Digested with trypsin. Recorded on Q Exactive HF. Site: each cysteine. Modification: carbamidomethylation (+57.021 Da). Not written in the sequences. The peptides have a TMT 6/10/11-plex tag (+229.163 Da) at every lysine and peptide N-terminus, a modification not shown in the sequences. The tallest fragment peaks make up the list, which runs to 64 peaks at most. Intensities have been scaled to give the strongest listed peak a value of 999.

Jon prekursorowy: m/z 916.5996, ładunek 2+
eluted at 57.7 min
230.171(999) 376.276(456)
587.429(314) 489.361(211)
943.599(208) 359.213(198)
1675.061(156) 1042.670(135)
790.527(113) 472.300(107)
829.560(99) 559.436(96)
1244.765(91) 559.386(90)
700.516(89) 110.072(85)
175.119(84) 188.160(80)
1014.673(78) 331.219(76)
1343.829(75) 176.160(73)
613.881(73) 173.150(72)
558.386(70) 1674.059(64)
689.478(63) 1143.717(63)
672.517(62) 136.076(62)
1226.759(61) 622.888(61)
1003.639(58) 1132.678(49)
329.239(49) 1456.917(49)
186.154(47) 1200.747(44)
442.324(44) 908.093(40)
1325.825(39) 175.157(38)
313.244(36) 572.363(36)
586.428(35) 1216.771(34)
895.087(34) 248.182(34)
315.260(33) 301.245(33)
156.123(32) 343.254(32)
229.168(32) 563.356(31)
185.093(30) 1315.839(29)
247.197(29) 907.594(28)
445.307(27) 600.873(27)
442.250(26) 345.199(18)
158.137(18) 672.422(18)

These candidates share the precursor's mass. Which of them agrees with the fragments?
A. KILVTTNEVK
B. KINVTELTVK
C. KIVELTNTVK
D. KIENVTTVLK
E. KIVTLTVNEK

Which one? D, KIENVTTVLK.

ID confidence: very strong, 99%
Peak labels: 376.276 [y1], 489.361 [y2], 689.478 [y4], 790.527 [y5], 1003.639 [y7], 1132.678 [y8], 587.429 [b1], 700.516 [b2], 829.560 [b3], 943.599 [b4], 1042.670 [b5], 1143.717 [b6], 572.363 [b6²⁺], 1244.765 [b7], 622.888 [b7²⁺], 1343.829 [b8], 672.422 [b8²⁺], 1456.917 [b9], 563.356 [b6-H2O²⁺], 1226.759 [b7-H2O], 613.881 [b7-H2O²⁺], 1325.825 [b8-H2O], 559.436 [a1], 672.517 [a2], 1014.673 [a5], 1216.771 [a7], 1315.839 [a8], 907.594 [precursor-H2O²⁺], 908.093 [precursor-NH3²⁺], 230.171 [cleaved tag]